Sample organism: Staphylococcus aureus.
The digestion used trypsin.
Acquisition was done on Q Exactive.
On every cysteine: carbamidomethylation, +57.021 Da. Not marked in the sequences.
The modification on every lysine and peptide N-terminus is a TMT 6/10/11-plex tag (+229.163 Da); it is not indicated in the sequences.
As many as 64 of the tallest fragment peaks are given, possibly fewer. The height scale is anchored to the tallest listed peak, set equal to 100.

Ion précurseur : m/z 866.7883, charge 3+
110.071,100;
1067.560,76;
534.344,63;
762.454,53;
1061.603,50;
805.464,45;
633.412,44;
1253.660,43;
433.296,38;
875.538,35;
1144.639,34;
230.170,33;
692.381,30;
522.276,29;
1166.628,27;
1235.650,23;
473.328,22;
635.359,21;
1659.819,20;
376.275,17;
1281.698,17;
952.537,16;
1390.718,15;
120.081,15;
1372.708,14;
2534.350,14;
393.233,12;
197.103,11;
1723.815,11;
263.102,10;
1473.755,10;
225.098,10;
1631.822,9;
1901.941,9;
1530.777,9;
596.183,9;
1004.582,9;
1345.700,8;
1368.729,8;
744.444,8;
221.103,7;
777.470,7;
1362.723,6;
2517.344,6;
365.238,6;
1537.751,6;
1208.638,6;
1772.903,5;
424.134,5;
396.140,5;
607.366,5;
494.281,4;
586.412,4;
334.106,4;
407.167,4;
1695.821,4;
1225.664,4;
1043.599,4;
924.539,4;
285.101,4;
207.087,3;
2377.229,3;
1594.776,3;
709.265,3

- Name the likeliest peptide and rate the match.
  YEIGLFDVSHM(ox)GEIEVTGK
Chance of being right: 0.99
Other candidates: none

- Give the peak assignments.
  immonium H at 110.071; b7 at 1067.560; y3 at 534.344; y5 at 762.454; y8 at 1061.603; b5 at 805.464; y4 at 633.412; b9 at 1253.660; y2 at 433.296; y6 at 875.538; y9-CH4SO at 1144.639; intact tag at 230.170; b4 at 692.381; b2 at 522.276; b8 at 1166.628; b9-H2O at 1235.650; b3 at 635.359; b13-CH4SO at 1659.819; y1 at 376.275; y10-CH4SO at 1281.698; b6 at 952.537; b10 at 1390.718; immonium F at 120.081; b10-H2O at 1372.708; b1 at 393.233; internal-SH-CO at 197.103; b13 at 1723.815; internal-FD at 263.102; b11-CH4SO at 1473.755; internal-SH at 225.098; b15-CH4SO at 1901.941; b12-CH4SO at 1530.777; y7 at 1004.582; y10 at 1345.700; y11-CH4SO at 1368.729; y5-H2O at 744.444; a5 at 777.470; a10 at 1362.723; a1 at 365.238; b11 at 1537.751; y9 at 1208.638; b14-CH4SO at 1772.903; a3 at 607.366; a2 at 494.281; internal-M(ox)GE at 334.106; a13 at 1695.821; a9 at 1225.664; y8-H2O at 1043.599; a6 at 924.539; internal-HM(ox) at 285.101; internal-SH-H2O at 207.087; b12 at 1594.776

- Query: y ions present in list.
  y1, y2, y3, y4, y5, y6, y7, y8, y9 and y10.

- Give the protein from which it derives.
  Aminomethyltransferase (gcvT, P64224), residues 45 to 63.

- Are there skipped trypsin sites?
  No site was missed.

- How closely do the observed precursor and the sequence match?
  Taking 866.7890 as the calculated m/z, the error equals -0.9 ppm.